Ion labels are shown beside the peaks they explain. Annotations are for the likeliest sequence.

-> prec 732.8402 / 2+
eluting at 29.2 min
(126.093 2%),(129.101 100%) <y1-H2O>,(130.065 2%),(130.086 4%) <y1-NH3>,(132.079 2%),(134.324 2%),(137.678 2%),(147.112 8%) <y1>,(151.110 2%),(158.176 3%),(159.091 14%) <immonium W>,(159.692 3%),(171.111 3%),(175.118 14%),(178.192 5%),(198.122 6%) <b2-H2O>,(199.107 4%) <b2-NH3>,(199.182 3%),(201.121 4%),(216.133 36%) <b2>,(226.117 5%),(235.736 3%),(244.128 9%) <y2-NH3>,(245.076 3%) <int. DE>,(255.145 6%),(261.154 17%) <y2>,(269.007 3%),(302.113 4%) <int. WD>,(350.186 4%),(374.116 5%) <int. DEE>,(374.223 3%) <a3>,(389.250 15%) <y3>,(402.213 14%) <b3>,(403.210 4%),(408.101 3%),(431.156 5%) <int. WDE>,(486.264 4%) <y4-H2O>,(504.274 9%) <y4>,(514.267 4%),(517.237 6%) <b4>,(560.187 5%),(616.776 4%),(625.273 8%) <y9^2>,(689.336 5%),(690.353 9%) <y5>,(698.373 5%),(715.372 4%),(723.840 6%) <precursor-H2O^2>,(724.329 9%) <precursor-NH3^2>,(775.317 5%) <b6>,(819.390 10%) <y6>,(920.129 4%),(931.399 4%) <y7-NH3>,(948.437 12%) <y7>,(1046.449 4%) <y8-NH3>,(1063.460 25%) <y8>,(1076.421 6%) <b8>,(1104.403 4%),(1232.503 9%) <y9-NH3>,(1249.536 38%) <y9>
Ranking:
1) SKWDEEWDKNK | 99%
Modified residues: none; Calculated monoisotopic mass: 1463.6681 Da; Precursor error: -1.5 ppm; Intensity explained: 79%; Cleavages seen: 9 of 10; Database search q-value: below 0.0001; Protein: Clathrin interactor 1 (CLINT1, Q14677); Taxon: Homo sapiens; Neutral mass: 1463.666 Da; Order not shown by the fragments: S1-K2

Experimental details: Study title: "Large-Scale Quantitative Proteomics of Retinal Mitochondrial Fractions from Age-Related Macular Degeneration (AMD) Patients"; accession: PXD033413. Sample organism: Homo sapiens. Experimental condition: material: retinal pigment epithelium, organelle-enriched fraction; clinical group: early AMD (Minnesota Grading System stage 2). Digested with trypsin. Instrument = Orbitrap Fusion Lumos.